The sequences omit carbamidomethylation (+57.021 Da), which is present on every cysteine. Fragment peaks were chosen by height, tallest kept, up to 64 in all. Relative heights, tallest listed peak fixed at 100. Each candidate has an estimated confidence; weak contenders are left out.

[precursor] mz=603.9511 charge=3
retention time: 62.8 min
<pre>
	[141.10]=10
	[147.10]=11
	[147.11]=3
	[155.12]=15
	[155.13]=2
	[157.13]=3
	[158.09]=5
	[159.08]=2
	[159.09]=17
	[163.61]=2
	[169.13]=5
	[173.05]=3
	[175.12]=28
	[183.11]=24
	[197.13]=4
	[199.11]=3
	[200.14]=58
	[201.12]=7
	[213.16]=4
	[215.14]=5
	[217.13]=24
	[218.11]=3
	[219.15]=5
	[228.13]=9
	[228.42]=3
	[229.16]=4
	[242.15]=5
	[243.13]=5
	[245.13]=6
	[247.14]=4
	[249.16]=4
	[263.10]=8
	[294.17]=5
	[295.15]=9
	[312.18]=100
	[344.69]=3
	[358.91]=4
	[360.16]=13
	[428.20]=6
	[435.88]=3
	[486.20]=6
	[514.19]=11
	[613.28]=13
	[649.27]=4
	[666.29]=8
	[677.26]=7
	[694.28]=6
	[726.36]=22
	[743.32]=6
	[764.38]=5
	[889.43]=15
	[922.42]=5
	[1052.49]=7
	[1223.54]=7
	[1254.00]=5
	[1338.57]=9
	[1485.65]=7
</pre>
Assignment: NLPFDGNYYLWDHR
Confidence in the match: 0.99
Theoretical neutral mass: 1808.8271 Da; Intensity explained: 60%; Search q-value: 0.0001; Protein: Saccharolysin (MMYC01_204941, A0A175W1E2); Residues: 341-354; Observed mass: 1808.831 Da; Order taken from the database: N1-L2, G6-N7, W11-D12
Fragment assignments: 158.09 is y1-NH3; 159.09 is Imm-W; 173.05 is int(DG); 175.12 is y1; 200.14 is a2; 228.13 is b2; 263.10 is int(FD); 294.17 is y2-H2O; 295.15 is y2-NH3; 312.18 is y2; 360.16 is int(PFD); 613.28 is y4; 694.28 is int(PFDGNY); 726.36 is y5; 743.32 is y11 2+; 889.43 is y6; 1052.49 is y7; 1223.54 is y9; 1338.57 is y10; 1485.65 is y11

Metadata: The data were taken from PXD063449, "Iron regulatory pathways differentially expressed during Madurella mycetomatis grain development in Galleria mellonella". Biological source: Madurella mycetomatis. Experimental condition: strain: MM55; material: mycelia; treatment: iron limitation; time: 7 days; medium: iron-deplete yeast nitrogen base with glucose and glutamine, pH 6.5; extract: SDS lysate, FASP tryptic digest. The proteins underwent trypsin digestion. MS instrument: Q Exactive | fragmentation: HCD.